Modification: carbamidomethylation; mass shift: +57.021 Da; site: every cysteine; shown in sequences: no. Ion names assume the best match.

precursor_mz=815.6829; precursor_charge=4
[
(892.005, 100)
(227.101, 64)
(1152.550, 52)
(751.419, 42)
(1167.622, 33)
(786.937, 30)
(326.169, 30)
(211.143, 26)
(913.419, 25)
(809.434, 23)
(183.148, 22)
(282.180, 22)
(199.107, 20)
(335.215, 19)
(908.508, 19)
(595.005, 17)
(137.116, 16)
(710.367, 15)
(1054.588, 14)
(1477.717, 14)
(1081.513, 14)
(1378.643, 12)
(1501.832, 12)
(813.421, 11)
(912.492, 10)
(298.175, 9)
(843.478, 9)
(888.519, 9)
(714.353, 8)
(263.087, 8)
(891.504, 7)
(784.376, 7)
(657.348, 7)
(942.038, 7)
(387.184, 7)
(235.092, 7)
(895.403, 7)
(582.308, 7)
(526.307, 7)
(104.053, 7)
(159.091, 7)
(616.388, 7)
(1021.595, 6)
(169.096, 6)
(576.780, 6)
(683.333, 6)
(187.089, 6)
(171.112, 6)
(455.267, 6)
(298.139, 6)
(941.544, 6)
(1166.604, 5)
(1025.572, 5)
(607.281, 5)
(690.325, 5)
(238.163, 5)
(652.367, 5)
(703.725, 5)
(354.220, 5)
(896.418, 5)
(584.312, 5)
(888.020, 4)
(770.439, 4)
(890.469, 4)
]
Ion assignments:
- Imm-M, 104.053
- internal PA, 169.096
- internal AV, 171.112
- internal PL-28, 183.148
- internal PT, 199.107
- internal PL, 211.143
- a2, 235.092
- b2, 263.087
- internal EPA, 298.139
- b11(2+), 576.780
- y17(3+), 595.005
- y12(2+), 652.367
- b6, 683.333
- y14(2+), 751.419
- b7, 784.376
- y15(2+), 786.937
- y16(2+), 843.478
- y17(2+), 892.005
- b8-18, 895.403
- b8, 913.419
- y18(2+), 941.544
- y18(2+) M+1, 942.038
- y20(2+), 1054.588
- b10, 1081.513
- b11, 1152.550
- b13, 1378.643
- b14, 1477.717
- y14, 1501.832
Candidate: MMLAVHTEPAAPEVPLAPTKPTAQLM[Oxidation]ATAQK, probability 90%
Modified residues: oxidation on M26
Precursor mass error: +6.4 ppm
Share of listed intensity explained: 55%
Cleavages seen: 12 of 30
From protein: Protein NYNRIN (NYNRIN, Q9P2P1)
Location: 575-605
Protein's organism: Homo sapiens
Precursor neutral mass: 3258.702 Da

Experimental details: Origin (species): Homo sapiens. The proteins were cleaved with trypsin. MS/MS fragmentation: HCD.